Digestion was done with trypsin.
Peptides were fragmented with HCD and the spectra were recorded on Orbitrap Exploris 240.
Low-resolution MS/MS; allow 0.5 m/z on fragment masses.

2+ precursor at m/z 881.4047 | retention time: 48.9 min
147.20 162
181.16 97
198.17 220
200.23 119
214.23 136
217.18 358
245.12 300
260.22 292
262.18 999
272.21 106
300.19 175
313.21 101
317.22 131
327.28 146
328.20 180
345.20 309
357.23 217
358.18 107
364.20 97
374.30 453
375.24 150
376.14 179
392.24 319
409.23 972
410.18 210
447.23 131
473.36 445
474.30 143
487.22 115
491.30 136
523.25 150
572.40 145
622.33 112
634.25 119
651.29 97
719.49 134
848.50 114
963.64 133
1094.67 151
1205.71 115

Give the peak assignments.
147.20  y1
260.22  y2
374.30  y3
473.36  y4
572.40  y5
719.49  y6
848.50  y7
963.64  y8
1094.67  y9
262.18  b2
409.23  b3
357.23  y3-17
1205.71  y10-17
245.12  b2-17
392.24  b3-17
523.25  b4-17
651.29  b5-17
375.24  y3 M+1
410.18  b3 M+1
474.30  y4 M+1

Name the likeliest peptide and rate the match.
  M[Oxidation]NFMQMDEFVVNLK 99%